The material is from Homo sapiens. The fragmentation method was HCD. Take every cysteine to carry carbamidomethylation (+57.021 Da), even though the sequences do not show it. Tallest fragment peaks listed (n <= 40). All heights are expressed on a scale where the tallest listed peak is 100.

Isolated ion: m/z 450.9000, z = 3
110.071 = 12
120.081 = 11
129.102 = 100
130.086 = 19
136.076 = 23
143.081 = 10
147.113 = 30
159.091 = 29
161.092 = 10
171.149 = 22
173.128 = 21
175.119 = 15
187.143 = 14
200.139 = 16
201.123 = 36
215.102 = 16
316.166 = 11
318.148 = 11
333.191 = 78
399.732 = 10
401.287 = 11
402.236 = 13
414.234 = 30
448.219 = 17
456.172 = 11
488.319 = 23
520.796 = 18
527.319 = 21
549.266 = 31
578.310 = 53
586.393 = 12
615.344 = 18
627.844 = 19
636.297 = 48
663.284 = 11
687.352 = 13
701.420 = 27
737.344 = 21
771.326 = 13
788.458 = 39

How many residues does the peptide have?
Length: 12 residues.

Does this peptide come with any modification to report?
Negative.

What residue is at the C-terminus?
Lysine (K)

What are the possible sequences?
AKVDLSTSTDWK (prob. 99%)

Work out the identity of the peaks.
m/z 129.102: y1-H2O
m/z 130.086: y1-NH3
m/z 147.113: y1
m/z 159.091: imm W
m/z 200.139: b2
m/z 316.166: y2-NH3
m/z 333.191: y2
m/z 414.234: b4
m/z 448.219: y3
m/z 527.319: b5
m/z 549.266: y4
m/z 636.297: y5
m/z 737.344: y6

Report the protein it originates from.
ADP-ribose glycohydrolase MACROD1 (MACROD1, Q9BQ69), residues 85 to 96.

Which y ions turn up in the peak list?
y1, y2, y3, y4, y5 and y6.

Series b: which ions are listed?
b2, b4 and b5.